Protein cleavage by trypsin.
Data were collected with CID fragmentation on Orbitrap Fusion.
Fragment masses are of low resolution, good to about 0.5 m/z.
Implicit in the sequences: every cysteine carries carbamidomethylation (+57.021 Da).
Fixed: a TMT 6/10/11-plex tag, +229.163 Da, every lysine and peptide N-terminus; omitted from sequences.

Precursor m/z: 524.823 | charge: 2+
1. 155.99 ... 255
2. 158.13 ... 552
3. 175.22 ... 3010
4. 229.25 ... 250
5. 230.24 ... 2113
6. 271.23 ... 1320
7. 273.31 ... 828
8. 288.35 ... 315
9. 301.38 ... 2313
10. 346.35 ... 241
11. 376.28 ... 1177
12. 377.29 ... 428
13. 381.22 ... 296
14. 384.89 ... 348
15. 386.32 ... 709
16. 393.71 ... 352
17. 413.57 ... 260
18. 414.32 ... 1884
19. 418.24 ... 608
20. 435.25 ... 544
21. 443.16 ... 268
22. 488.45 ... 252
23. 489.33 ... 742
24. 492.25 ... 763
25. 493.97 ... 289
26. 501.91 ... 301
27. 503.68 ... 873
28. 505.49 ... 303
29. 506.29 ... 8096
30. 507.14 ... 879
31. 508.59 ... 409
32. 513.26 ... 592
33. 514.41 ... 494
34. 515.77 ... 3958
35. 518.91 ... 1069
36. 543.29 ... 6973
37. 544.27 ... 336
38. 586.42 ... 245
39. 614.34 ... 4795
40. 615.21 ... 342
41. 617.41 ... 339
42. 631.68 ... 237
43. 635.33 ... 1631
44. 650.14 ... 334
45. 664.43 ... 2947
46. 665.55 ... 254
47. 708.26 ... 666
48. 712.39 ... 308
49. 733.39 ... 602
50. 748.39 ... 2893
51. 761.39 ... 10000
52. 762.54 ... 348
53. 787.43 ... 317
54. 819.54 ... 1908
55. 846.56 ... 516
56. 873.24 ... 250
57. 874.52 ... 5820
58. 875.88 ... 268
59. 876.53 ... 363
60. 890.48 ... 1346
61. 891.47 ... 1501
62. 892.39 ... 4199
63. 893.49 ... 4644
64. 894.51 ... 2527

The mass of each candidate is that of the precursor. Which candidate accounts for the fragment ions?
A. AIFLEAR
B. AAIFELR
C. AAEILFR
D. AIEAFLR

D: AIEAFLR.

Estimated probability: 0.99
Fragment matches: y1-NH3 158.13, y1 175.22, y2-NH3 271.23, a1 273.31, b1 301.38, a2 386.32, b2 414.32, y3-NH3 418.24, y3 435.25, y4-NH3 489.33, y4 506.29, y4 13C 507.14, precursor-H2O 2+ 515.77, b3 543.29, b3 13C 544.27, b4 614.34, b4 13C 615.21, y5-H2O 617.41, y5 635.33, a5 733.39, y6 748.39, b5 761.39, b5 13C 762.54, b6 874.52